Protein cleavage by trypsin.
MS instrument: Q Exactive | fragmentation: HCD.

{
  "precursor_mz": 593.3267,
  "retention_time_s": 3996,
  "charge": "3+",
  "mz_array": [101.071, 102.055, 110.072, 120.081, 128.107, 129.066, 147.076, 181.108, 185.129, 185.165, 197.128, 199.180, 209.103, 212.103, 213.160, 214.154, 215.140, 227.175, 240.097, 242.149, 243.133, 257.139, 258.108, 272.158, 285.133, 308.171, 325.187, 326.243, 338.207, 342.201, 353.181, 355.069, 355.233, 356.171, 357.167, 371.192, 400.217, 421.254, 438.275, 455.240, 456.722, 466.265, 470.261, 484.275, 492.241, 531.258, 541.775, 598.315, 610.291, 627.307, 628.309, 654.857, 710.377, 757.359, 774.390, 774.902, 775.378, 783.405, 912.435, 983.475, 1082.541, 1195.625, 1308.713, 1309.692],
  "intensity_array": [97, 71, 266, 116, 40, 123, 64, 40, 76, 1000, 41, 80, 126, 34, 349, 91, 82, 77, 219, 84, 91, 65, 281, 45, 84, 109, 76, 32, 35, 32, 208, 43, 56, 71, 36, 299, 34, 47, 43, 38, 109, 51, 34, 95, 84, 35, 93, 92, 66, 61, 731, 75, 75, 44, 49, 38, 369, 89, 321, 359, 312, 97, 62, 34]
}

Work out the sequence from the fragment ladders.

The precursor is at m/z 593.3267, its charge is 3+, and its neutral mass is 1776.958 Da.

y ladder as read from the C-terminus, with water plus a proton (19.018) as the base:
y1 185.129: +166.111 = R(+10.01)
y2 272.158: +87.029 = S
y3 400.217: +128.059 = Q
y4 531.258: +131.041 = M
y5 628.309: +97.051 = P
y6 775.378: +147.069 = F
y7 912.435: +137.057 = H
y8 983.475: +71.040 = A
y9 1082.541: +99.066 = V
y10 1195.625: +113.084 = L/I
y11 1308.713: +113.088 = L/I
Step from the final y ion to the whole peptide (MH+): 469.25 = an unassigned stretch

b-ion series, N-terminus onward, starting at 1.007 (a proton):
b2 213.160: +212.153 = a gap consistent with L/I + V
b3 342.201: +129.041 = E
b4 470.261: +128.060 = Q

What the steps support is <gap 212.153>EQLLVAHFPMQSR(+10.01); they leave the rest open. Each L may be isoleucine.

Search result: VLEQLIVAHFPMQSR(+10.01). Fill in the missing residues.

Gap 212.153 -> VL (212.152)
Total: 1776.958 Da calculated, 1776.958 Da from the precursor.

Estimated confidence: confident, 99%
Peak identities:
101.071 → imm. Q
102.055 → imm. E
110.072 → imm. H
120.081 → imm. F
181.108 → int. AH-CO
185.129 → y1
185.165 → a2
199.180 → int. LI-CO
209.103 → int. AH
213.160 → b2
214.154 → int. QL-CO
215.140 → int. LE-CO
227.175 → int. LI
240.097 → int. EQ-H2O
242.149 → int. QL
243.133 → int. LE
257.139 → int. HF-CO
258.108 → int. EQ
272.158 → y2
285.133 → int. HF
308.171 → int. VAH
326.243 → int. LIV
342.201 → b3
353.181 → int. LEQ-H2O
355.233 → int. QLI
356.171 → int. AHF
371.192 → int. LEQ
400.217 → y3
421.254 → int. IVAH
455.240 → int. VAHF
456.722 → y7++
470.261 → b4
484.275 → int. LEQL
492.241 → y8++
531.258 → y4
541.775 → y9++
598.315 → y10++
628.309 → y5
654.857 → y11++
710.377 → y12-NH3++
774.902 → y13-NH3++
775.378 → y6
783.405 → y13++
912.435 → y7
983.475 → y8
1082.541 → y9
1195.625 → y10
1308.713 → y11